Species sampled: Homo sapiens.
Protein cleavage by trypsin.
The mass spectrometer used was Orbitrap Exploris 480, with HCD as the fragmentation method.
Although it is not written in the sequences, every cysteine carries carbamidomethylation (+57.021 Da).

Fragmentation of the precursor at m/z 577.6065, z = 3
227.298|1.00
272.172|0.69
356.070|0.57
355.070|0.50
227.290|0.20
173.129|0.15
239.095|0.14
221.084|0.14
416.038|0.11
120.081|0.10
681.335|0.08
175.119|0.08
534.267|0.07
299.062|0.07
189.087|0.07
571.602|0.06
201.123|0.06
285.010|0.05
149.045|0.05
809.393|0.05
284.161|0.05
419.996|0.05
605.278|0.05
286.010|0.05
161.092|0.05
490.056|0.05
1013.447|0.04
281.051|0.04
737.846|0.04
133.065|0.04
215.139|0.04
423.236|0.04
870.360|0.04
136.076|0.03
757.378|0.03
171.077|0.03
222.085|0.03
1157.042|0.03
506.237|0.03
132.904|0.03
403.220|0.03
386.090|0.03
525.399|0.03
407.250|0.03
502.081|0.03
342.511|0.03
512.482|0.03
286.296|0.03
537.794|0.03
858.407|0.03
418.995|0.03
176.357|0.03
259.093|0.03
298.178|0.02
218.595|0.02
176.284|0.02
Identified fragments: imm(F) (120.081); a(2) (161.092); b(2)-H2O (171.077); y(1) (175.119); b(2) (189.087); y(2) (272.172); b(3)-H2O (284.161); b(4) (403.220); y(4) (534.267); prec-H2O³⁺ (571.602); b(6) (605.278); y(5) (681.335); b(8)-H2O (757.378); y(6) (809.393); y(8) (1013.447)
Best candidate: TSITSDIGM[Oxidation]QFFDPR [very strong, 99%]
PTMs: oxidation on M9
Calculated monoisotopic mass: 1729.7981 Da
Precursor mass error: -0.3 ppm
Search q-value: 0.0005
From protein: Beta-sarcoglycan (SGCB, Q16585)
Neutral mass: 1729.798 Da